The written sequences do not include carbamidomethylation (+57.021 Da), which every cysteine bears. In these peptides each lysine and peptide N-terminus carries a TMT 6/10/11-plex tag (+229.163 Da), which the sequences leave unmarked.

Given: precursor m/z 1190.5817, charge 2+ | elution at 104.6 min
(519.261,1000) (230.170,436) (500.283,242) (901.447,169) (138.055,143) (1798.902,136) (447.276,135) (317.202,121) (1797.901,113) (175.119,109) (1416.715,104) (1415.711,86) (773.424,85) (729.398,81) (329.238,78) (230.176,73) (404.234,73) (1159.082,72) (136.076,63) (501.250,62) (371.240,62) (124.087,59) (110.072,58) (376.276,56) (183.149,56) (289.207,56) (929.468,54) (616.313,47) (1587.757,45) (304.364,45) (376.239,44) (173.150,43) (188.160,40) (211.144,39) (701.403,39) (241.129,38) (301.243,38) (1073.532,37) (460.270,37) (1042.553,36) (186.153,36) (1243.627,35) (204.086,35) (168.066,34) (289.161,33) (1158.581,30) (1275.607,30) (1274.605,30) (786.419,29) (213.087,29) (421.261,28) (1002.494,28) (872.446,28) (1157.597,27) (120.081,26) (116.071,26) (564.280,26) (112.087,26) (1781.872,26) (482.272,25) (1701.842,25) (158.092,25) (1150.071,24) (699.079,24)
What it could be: {"SSDPLGDTASNLGSAVDELM[Oxidation]R": 0.99}
Mods: oxidation on M20 | Monoisotopic mass: 2379.1427 Da | Mass error: +2.6 ppm | Matched intensity: 71% | Bond coverage: 13 of 20 | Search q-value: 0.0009 | Source protein: E3 ubiquitin-protein ligase HUWE1 (HUWE1, Q7Z6Z7) | Protein positions: 648-668 | Species: Homo sapiens | Measured neutral mass: 2379.149 Da | Order taken from the database: S10-N11, L12-V16, E18-M20
Ions assigned:
(519.261,1000) [b3] (230.170,436) [whole tag] (500.283,242) [y4-CH4SO] (901.447,169) [b7] (138.055,143) [unknown] (1798.902,136) [y18-CH4SO isotope] (447.276,135) [unknown] (317.202,121) [b1] (1797.901,113) [y18-CH4SO] (175.119,109) [y1] (1416.715,104) [y14-CH4SO isotope] (1415.711,86) [y14-CH4SO] (773.424,85) [unknown] (729.398,81) [b5] (329.238,78) [unknown] (230.176,73) [unknown] (404.234,73) [b2] (1159.082,72) [prec-CH4SO++ isotope] (136.076,63) [unknown] (501.250,62) [b3-H2O] (371.240,62) [y3-CH4SO] (124.087,59) [unknown] (110.072,58) [unknown] (376.276,56) [unknown] (183.149,56) [unknown] (289.207,56) [a1] (929.468,54) [y9-CH4SO] (616.313,47) [b4] (1587.757,45) [y16-CH4SO] (304.364,45) [unknown] (376.239,44) [a2] (173.150,43) [unknown] (188.160,40) [unknown] (211.144,39) [unknown] (701.403,39) [a5] (241.129,38) [unknown] (301.243,38) [unknown] (1073.532,37) [b9] (460.270,37) [unknown] (1042.553,36) [y10-CH4SO] (186.153,36) [unknown] (1243.627,35) [y12-CH4SO] (204.086,35) [unknown] (168.066,34) [unknown] (289.161,33) [unknown] (1158.581,30) [prec-CH4SO++] (1275.607,30) [b11 isotope] (1274.605,30) [b11] (786.419,29) [b6] (213.087,29) [unknown] (421.261,28) [unknown] (1002.494,28) [b8] (872.446,28) [y8-CH4SO] (1157.597,27) [unknown] (120.081,26) [unknown] (116.071,26) [unknown] (564.280,26) [y4] (112.087,26) [Imm-R-NH3] (1781.872,26) [unknown] (482.272,25) [unknown] (1701.842,25) [b16] (158.092,25) [y1-NH3] (1150.071,24) [unknown] (699.079,24) [unknown]

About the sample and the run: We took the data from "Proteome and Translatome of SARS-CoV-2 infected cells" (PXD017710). Organism(s): Homo sapiens. Experimental condition: run type: fraction series; material: cells; fraction: 3. The protease used was trypsin. MS/MS on Q Exactive HF, fragmentation by HCD.